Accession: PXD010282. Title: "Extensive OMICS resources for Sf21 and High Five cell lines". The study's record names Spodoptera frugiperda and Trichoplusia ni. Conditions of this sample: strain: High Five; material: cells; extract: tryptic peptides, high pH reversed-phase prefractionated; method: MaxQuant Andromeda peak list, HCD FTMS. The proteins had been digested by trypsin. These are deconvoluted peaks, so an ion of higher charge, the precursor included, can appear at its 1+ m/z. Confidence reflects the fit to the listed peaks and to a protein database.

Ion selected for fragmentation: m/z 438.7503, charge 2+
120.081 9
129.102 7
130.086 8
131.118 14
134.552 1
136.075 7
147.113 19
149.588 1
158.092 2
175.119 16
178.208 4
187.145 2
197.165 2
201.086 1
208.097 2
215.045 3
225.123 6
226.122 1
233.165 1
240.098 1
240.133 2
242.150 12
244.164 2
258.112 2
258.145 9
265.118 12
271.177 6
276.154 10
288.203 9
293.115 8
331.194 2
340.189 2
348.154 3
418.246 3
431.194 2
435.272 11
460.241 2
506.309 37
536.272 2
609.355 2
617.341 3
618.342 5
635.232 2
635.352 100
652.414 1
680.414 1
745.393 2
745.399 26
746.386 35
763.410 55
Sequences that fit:
1. IQEAFLR: 99%
Modifications: none | Cleavages seen: 6 of 6 | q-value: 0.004 | Measured neutral mass: 875.486 Da
Peak assignments: y_1 175.119; y_2 288.203; y_3 435.272; y_4 506.309; y_5 635.352; y_6 763.410; b_2 242.150; y_1-NH3 158.092; y_2-NH3 271.177; y_3-NH3 418.246; y_5-H2O 617.341; y_6-H2O 745.399; y_6-NH3 746.386; b_2-NH3 225.123; internal EA 201.086; internal EAF 348.154; imm F 120.081